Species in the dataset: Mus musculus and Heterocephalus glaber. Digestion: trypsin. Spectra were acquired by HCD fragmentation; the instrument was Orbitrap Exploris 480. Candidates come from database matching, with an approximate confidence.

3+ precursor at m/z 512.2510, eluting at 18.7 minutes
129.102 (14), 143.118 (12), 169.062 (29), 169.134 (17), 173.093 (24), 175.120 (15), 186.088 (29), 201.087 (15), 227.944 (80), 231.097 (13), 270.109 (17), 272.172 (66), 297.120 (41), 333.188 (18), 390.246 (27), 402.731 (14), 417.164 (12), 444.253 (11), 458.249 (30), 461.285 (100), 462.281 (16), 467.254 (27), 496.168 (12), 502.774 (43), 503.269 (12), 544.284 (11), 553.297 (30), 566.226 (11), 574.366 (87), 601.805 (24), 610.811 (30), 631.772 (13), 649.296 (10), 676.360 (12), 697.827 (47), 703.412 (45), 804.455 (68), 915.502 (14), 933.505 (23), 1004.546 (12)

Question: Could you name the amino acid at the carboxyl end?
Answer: Lysine, symbol K.

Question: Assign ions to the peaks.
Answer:
y3 +SRK	390.246
y4 +A	461.285
y5 +I	574.366
y6 +E	703.412
y7 +T	804.455
y7^2+	402.731
y8 +E	933.505
y8^2+	467.254
y9 +A	1004.546
y9^2+	502.774
y10^2+ +T	553.297
y11^2+ +D	610.811
y1-H2O	129.102
y4-NH3	444.253
y8-H2O	915.502
y8-H2O^2+	458.249
y10-H2O^2+	544.284
y11-H2O^2+	601.805
b2-H2O	169.062
b3-H2O	297.120
internal TA	173.093
internal GQ	186.088
internal AE	201.087
internal ET	231.097
internal DTAE	417.164

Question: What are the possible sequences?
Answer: EGQDTAETEIASRK - very high

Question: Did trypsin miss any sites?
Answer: n = 1; after R13.

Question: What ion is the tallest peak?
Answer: For m/z 461.285, the assignment is y4: the last 4 residues (ASRK), charge 1+.

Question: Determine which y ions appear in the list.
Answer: y3, y4, y5, y6, y7, y8, y9, y10 and y11.